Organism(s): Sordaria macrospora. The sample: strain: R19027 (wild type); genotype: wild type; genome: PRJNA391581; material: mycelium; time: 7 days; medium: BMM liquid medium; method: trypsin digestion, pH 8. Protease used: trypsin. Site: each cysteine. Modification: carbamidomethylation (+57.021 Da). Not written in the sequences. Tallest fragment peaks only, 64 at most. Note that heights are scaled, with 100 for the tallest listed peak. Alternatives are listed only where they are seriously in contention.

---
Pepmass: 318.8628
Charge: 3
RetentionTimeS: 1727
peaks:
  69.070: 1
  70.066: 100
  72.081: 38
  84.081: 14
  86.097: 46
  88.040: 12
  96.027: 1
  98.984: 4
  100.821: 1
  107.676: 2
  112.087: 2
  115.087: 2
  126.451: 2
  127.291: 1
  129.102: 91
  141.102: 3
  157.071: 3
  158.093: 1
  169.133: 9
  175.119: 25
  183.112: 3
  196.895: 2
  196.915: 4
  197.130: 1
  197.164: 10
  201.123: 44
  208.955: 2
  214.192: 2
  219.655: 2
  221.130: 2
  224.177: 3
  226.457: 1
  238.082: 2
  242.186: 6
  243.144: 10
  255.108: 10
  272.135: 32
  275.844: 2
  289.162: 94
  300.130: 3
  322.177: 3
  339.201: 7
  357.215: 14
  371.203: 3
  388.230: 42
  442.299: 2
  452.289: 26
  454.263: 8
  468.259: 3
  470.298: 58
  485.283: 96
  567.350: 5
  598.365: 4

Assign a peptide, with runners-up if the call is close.
DLKIPVNR (prob. 99%)

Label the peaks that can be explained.
immonium P = 70.066, immonium V = 72.081, immonium K-NH3 = 84.081, immonium L/I = 86.097, a1 = 88.040, immonium R-NH3 = 112.087, y1-NH3 = 158.093, int. PV-CO = 169.133, y1 = 175.119, int. PV = 197.130, a2 = 201.123, int. LK-CO = 214.192, int. LK = 242.186, y4++ = 243.144, y2-NH3 = 272.135, y2 = 289.162, b3-H2O = 339.201, b3 = 357.215, y3-NH3 = 371.203, y3 = 388.230, a4 = 442.299, b4-H2O = 452.289, y4-NH3 = 468.259, b4 = 470.298, y4 = 485.283, b5 = 567.350, y5 = 598.365

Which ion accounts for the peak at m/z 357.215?
mz=357.215; ion=b3; description=the first 3 residues (DLK), charge 1+

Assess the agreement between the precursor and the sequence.
Taking 318.8625 as the calculated m/z, the error equals +0.8 ppm.

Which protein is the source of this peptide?
Phenylalanine ammonia-lyase (SMACR_05651, A0A8S8ZFE3), residues 678 to 685.